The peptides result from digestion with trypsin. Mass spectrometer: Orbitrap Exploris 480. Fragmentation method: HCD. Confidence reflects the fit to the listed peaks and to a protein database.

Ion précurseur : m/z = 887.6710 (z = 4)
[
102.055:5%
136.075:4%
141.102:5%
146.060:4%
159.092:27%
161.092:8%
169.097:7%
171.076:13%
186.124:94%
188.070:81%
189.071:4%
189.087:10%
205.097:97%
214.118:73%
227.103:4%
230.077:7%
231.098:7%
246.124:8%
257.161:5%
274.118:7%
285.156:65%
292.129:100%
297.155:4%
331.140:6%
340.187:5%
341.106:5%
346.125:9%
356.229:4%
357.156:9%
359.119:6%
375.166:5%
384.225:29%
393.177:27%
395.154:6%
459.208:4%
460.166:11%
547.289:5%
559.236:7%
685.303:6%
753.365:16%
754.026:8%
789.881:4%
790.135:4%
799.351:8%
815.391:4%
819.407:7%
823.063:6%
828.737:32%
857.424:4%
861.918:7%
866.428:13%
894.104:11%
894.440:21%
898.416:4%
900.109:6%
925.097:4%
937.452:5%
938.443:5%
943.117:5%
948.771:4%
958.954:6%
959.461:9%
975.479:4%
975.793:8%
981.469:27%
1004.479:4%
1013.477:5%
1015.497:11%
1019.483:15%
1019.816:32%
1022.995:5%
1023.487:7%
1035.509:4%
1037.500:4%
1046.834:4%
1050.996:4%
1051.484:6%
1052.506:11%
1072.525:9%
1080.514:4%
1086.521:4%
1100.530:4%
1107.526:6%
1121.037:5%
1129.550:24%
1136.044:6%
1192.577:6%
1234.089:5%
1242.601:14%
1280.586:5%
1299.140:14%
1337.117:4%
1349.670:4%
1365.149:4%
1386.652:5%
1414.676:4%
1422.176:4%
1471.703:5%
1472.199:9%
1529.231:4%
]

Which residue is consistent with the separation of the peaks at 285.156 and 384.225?
The gap comes to 99.069. The residue that fits is valine (V), residue mass 99.068.

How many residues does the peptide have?
Residue count: 33.

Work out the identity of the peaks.
imm(E) 102.055
imm(Y) 136.075
imm(W) 159.092
int(ST-CO) 161.092
int(ST-H2O) 171.076
a2 186.124
int(ST) 189.087
y1 205.097
b2 214.118
int(PE) 227.103
int(DN) 230.077
int(TE) 231.098
a3 257.161
y2-H2O 274.118
b3 285.156
y2 292.129
int(PEL) 340.187
int(TED) 346.125
a4 356.229
int(EDN) 359.119
y3-H2O 375.166
b4 384.225
y3 393.177
int(LTED) 459.208
int(TEDN) 460.166
b5 547.289
int(PELTED) 685.303
b22³⁺ 753.365
b24³⁺ 828.737
b17²⁺ 861.918
b25³⁺ 866.428
b26³⁺ 900.109
y26³⁺ 938.443
b27³⁺ 943.117
b19²⁺ 958.954
b19²⁺+i 959.461
b28³⁺ 981.469
b20²⁺ 1015.497
b29³⁺ 1019.483
b29³⁺+i 1019.816
b10 1035.509
b30³⁺ 1052.506
b21²⁺ 1072.525
b22-NH3²⁺ 1121.037
b22²⁺ 1129.550
b24-NH3²⁺ 1234.089
b24²⁺ 1242.601
b25²⁺ 1299.140
b26²⁺ 1349.670
b28²⁺ 1471.703
b28²⁺+i 1472.199

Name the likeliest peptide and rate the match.
NVAVYSTGKDKQGSTADGHINNPELTEDNVTSW
Chance of being right: 99%
Close rivals: -

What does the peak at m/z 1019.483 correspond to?
The peak at m/z 1019.483 is the ion b29³⁺, which here means the first 29 residues (NVAVYSTGKDKQGSTADGHINNPELTEDN), charge 3+.

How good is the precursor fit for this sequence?
The expected m/z is 887.6698, making the error +1.4 ppm.